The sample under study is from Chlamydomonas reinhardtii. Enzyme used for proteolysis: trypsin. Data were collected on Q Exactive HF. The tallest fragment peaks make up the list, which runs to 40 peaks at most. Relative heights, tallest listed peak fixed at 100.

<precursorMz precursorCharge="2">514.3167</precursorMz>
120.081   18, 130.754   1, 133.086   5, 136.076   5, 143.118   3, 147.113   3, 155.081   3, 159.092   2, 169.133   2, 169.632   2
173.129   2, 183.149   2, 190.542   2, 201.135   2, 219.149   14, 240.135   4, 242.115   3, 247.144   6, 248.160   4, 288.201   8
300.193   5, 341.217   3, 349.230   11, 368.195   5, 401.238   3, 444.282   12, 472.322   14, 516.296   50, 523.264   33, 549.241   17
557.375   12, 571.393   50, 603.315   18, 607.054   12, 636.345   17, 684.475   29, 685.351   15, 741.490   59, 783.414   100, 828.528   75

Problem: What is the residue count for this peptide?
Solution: A total of 11 residues.

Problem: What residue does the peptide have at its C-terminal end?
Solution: R = arginine.

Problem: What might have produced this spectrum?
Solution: AGASGLVALLR
ID confidence: 99%

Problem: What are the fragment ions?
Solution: 828.528 = y8 | 741.490 = y7 | 571.393 = y5 | 684.475 = y6 | 472.322 = y4 | 288.201 = y2 | 341.217 = int GLVA

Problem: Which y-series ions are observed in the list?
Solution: y2, y4, y5, y6, y7 and y8.

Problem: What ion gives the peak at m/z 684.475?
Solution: m/z 684.475: y6, the last 6 residues (LVALLR), charge 1+.

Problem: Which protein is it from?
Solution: Uncharacterized protein (CHLRE_12g492350v5, A0A2K3D1X5), residues 252 to 262.

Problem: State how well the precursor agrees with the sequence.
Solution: Error +0.3 ppm vs. calculated m/z 514.3166.